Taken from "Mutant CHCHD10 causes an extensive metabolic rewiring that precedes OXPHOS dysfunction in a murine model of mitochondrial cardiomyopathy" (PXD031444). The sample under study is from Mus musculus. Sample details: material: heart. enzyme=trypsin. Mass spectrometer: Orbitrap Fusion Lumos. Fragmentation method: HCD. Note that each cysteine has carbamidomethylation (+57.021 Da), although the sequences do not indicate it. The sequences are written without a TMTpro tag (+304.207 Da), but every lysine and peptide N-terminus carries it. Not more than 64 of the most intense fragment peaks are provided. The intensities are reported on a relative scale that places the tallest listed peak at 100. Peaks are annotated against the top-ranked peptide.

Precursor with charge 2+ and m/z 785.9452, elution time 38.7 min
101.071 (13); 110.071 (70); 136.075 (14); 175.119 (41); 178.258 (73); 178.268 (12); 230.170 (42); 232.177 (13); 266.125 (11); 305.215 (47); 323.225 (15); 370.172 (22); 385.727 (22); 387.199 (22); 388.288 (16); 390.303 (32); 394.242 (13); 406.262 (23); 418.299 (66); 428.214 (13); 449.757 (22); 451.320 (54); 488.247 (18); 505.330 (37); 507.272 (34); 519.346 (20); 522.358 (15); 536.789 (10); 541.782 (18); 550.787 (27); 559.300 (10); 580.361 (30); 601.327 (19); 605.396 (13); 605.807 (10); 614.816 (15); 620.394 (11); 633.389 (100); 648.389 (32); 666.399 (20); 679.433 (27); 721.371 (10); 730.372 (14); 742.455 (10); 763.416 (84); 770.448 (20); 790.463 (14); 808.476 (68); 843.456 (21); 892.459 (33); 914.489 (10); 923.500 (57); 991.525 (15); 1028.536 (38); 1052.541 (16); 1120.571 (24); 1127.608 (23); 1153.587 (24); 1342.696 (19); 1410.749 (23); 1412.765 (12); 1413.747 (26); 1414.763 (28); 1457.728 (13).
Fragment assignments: 451.32 y_1; 580.36 y_2; 679.43 y_3; 808.48 y_4; 923.50 y_5; 1052.54 y_6; 1153.59 y_7; 418.30 b_1; 519.35 b_2; 648.39 b_3; 763.42 b_4; 892.46 b_5; 991.53 b_6; 1120.57 b_7; 790.46 y_4-H2O; 390.30 a_1; 620.39 a_3; 305.22 cleaved tag
Rank 1: LTEDEVEK (high, 99%)
PTMs: only the fixed ones; Elemental formula: C56[13C]14H117N11[15N]4O24; Calculated mass: 1569.8747 Da; Cleavages seen: 7 of 7; Species: Mus musculus; Order not fixed by the main ion series: none